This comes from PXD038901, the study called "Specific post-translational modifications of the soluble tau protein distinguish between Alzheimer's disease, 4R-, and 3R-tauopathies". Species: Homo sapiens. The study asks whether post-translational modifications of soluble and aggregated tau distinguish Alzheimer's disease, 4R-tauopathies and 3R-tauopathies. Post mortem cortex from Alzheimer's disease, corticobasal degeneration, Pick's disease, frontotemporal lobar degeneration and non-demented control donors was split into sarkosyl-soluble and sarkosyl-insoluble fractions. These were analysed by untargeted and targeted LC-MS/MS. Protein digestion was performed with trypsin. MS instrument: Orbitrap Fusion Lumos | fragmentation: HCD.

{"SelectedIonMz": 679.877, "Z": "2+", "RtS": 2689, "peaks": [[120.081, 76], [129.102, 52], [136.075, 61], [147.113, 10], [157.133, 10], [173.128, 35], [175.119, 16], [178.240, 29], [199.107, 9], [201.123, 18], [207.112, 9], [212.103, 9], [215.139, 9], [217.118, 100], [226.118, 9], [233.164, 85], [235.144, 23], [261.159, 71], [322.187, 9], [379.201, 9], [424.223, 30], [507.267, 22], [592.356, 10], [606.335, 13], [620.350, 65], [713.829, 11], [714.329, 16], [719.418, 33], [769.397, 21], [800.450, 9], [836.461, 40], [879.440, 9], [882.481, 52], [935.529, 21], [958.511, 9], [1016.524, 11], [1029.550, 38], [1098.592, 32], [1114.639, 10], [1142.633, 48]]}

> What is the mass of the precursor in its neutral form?
The expression (m/z − 1.00728) × 2 evaluates to 1357.739 Da.

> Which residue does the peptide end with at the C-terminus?
T = threonine.

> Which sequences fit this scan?
FLYVGGALHALPT (prob. 99%)

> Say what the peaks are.
m/z 120.081: imm F
m/z 136.075: imm Y
m/z 199.107: y2-H2O
m/z 217.118: y2
m/z 233.164: a2
m/z 261.159: b2
m/z 322.187: int ALH
m/z 424.223: b3
m/z 620.350: b12^2+
m/z 836.461: y9
m/z 935.529: y10
m/z 958.511: b9
m/z 1029.550: b10
m/z 1098.592: y11
m/z 1114.639: a11
m/z 1142.633: b11

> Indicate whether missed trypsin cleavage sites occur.
Zero.

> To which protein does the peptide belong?
Protoporphyrinogen oxidase (PPOX, P50336), residues 98 to 110.

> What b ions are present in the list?
b2, b3, b9, b10, b11 and b12.